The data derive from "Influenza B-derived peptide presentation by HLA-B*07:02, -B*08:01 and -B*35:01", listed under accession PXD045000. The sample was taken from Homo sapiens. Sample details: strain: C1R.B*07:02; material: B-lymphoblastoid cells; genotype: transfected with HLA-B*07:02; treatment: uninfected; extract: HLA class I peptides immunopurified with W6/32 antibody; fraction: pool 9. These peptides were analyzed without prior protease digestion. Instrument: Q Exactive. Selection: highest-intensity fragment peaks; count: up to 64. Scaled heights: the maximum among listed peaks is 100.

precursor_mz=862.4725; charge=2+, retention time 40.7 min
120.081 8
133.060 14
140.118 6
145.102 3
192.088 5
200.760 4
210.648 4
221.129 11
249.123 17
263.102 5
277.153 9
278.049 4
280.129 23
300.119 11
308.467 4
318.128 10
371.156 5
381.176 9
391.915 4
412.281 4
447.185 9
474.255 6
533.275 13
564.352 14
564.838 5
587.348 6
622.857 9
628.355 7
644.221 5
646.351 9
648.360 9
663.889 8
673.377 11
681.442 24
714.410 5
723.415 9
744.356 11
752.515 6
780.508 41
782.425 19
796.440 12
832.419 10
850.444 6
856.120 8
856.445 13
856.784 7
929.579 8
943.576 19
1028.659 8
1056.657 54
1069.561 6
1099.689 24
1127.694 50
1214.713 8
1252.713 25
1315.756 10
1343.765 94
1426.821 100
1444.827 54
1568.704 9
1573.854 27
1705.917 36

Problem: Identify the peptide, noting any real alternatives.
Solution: {"VPRTKVVYLASETFN": "confident, 99%"}

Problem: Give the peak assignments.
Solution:
ion	m/z
imm F	120.081
y1	133.060
int TF-CO	221.129
int TF	249.123
y2-NH3	263.102
int YL	277.153
y2	280.129
int SET-H2O	300.119
int SET	318.128
y3	381.176
b10++	564.352
b6	681.442
b13-NH3++	714.410
a7	752.515
b7	780.508
b14++	796.440
b8	943.576
a9	1028.659
b9	1056.657
b10	1127.694
b11	1214.713
b12	1343.765
b13-H2O	1426.821
b13	1444.827
b14-H2O	1573.854

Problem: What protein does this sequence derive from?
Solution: Phosphatidylinositol 4-kinase type 2-alpha (PI4K2A, Q9BTU6), residues 208 to 222.

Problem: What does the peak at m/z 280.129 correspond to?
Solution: m/z 280.129 corresponds to y2, i.e. the last 2 residues (FN), charge 1+.